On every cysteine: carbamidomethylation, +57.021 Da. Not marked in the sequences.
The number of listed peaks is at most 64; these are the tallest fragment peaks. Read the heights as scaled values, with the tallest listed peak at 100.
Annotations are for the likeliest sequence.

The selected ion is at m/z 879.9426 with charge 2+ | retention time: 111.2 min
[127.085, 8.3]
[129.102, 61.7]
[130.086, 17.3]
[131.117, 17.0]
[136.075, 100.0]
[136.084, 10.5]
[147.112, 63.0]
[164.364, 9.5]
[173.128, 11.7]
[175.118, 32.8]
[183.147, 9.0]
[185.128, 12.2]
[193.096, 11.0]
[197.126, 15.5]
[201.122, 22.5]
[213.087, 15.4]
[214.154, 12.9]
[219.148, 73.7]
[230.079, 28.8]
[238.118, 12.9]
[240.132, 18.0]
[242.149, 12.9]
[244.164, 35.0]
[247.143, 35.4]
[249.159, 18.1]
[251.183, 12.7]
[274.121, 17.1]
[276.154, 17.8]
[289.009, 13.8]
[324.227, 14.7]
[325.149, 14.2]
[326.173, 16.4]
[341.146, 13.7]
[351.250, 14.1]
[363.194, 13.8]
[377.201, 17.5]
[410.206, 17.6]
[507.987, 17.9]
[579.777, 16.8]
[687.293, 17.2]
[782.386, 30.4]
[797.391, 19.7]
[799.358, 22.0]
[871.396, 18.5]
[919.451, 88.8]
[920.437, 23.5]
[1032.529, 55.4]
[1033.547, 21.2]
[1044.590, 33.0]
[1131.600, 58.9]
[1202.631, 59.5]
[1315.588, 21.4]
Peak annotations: 129.102 [y1-H2O]; 130.086 [y1-NH3]; 136.075 [Imm-Y]; 147.112 [y1]; 219.148 [a2]; 247.143 [b2]; 276.154 [y2]; 377.201 [y3]; 410.206 [b3]; 782.386 [y6]; 797.391 [y13-H2O²⁺]; 919.451 [y7]; 1032.529 [y8]; 1131.600 [y9]; 1202.631 [y10]
Possible identities:
- FVYM(ox)AVLHYLETEK | 99%
Elemental formula: C83H123N17O23S | Monoisotopic mass: 1757.8698 Da | Precursor error: +0.5 ppm | Backbone bonds with an ion: 10 of 13 | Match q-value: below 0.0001 | Protein's organism: Mytilus edulis | Precursor neutral mass: 1757.871 Da | Stretches of unproven order: F1-V2, Y9-E11

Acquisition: The sample was taken from Mytilus edulis. Conditions of this sample: material: digestive gland mitochondria; extract: phosphoprotein enrichment; treatment: normoxic control. Cleaved with trypsin. Which instrument? Q Exactive.